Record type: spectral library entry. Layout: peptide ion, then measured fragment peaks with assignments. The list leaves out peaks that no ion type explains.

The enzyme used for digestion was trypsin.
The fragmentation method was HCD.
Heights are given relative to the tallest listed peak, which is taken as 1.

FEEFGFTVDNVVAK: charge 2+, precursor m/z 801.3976
102.055;0.09 = Imm-E
120.081;1.00 = Imm-F
129.102;0.18 = y1-H2O
130.086;0.06 = y1-NH3
143.118;0.03 = int VA-CO
147.113;0.11 = y1
171.113;0.03 = int VA
177.102;0.05 = int FG-CO
200.139;0.04 = y2-H2O
201.124;0.06 = y2-NH3
205.097;0.04 = int FG
214.119;0.03 = int NV
218.150;0.11 = y2
230.078;0.04 = int DN
241.082;0.03 = int EE-H2O
249.124;0.68 = a2
259.093;0.09 = int EE
259.108;0.06 = b2-H2O
277.119;0.60 = b2
317.218;0.11 = y3
329.146;0.09 = int VDN
334.139;0.03 = int EFG
378.167;0.03 = a3
388.151;0.04 = b3-H2O
406.161;0.22 = b3
416.287;0.04 = y4
428.214;0.07 = int VDNV
430.194;0.03 = int TVDN
530.330;0.10 = y5
645.359;0.11 = y6
744.426;0.10 = y7
845.473;0.21 = y8
992.545;0.07 = y9
1049.565;0.22 = y10
1196.633;0.09 = y11
1325.675;0.04 = y12
ID confidence: 99%

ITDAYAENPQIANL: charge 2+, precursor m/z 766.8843
101.071;0.56 = Imm-Q
102.055;0.20 = Imm-E
136.076;0.82 = Imm-Y
187.144;0.55 = a2
197.129;0.23 = b2-H2O
215.139;1.00 = b2
228.134;0.23 = y2-H2O
229.119;0.56 = y2-NH3
246.145;0.53 = y2
288.119;0.40 = int TDA
300.155;0.33 = y3-NH3
330.166;0.35 = b3
339.202;0.49 = int PQI
340.164;0.31 = int NPQ
401.203;0.34 = b4
410.241;0.37 = int PQIA
451.184;0.23 = int TDAY
524.282;0.20 = int PQIAN
564.267;0.23 = b5
655.376;0.33 = y6
861.366;0.21 = b8-NH3
878.388;0.53 = b8
1103.504;0.28 = b10
ID confidence: 99%

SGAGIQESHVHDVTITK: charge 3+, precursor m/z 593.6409
101.071;0.25 = Imm-Q
110.071;0.51 = Imm-H
117.066;0.39 = a2
129.066;0.11 = int GA
129.102;0.41 = y1-H2O
130.086;0.31 = y1-NH3
143.118;0.42 = int GI-CO
145.061;1.00 = b2
147.113;0.45 = y1
171.113;0.07 = int GI
198.088;0.08 = b3-H2O
216.098;0.26 = b3
225.099;0.07 = int SH
230.150;0.13 = y2-H2O
242.150;0.07 = int IQ
248.161;0.59 = y2
255.109;0.08 = b4-H2O
258.109;0.08 = int QE
273.120;0.37 = b4
299.172;0.07 = int GIQ
358.209;0.20 = a5
361.245;0.12 = y3
386.204;0.07 = b5
462.293;0.14 = y4
525.292;0.10 = y9^2+
561.361;0.14 = y5
568.807;0.16 = y10^2+
624.322;0.12 = y11-H2O^2+
633.329;0.18 = y11^2+
676.389;0.15 = y6
688.353;0.30 = y12-H2O^2+
688.846;0.58 = y12-NH3^2+
697.358;0.27 = y12^2+
753.901;0.13 = y13^2+
782.411;0.36 = y14^2+
813.448;0.37 = y7
817.928;0.08 = y15^2+
912.516;0.17 = y8
1049.576;0.09 = y9
1136.609;0.12 = y10
1265.648;0.07 = y11
ID confidence: 99%